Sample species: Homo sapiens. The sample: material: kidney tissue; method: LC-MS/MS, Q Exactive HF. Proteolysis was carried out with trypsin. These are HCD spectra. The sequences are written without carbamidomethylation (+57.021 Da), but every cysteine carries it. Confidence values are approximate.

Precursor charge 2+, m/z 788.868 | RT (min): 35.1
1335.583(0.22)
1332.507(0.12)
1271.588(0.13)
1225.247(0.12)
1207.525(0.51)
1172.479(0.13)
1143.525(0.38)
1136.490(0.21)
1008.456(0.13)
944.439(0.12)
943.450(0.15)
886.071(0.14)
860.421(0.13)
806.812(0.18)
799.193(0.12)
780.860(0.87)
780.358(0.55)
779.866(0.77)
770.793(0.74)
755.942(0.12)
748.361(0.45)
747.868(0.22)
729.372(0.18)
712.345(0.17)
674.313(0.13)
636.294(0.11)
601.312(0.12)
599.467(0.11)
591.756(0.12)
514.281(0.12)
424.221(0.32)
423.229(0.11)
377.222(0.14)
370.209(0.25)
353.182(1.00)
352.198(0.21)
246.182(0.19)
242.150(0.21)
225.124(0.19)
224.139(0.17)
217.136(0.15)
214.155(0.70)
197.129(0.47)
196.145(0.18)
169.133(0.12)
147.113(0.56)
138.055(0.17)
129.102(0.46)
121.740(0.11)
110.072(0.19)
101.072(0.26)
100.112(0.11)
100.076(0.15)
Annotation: 147.113 (y1); 246.182 (y2); 377.222 (y3); 514.281 (y4); 601.312 (y5); 729.372 (y6); 1136.490 (y9); 1207.525 (y10); 1335.583 (y11); 242.150 (b2); 370.209 (b3); 129.102 (y1-H2O); 712.345 (y6-NH3); 943.450 (y8-CH4SO); 1143.525 (y10-CH4SO); 1271.588 (y11-CH4SO); 224.139 (b2-H2O); 225.124 (b2-NH3); 352.198 (b3-H2O); 353.182 (b3-NH3); 424.221 (b4-NH3); 591.756 (b10-H2O++); 101.072 (a1); 214.155 (a2); 779.866 (p-H2O++); 780.358 (p-NH3++); 110.072 (immonium H); 780.860 (p-NH3++ 13C)
Peptide matches: {"QLQAEM[Oxidation]MQSHMVK": "95%"}
Mods: oxidation on M6
Explained intensity: 67%
Backbone bonds with an ion: 9 of 12
From protein: von Willebrand factor A domain-containing protein 8 (VWA8, A3KMH1)
Organism: Homo sapiens
Residues whose order the peaks leave open: Q1-L2, E5-M7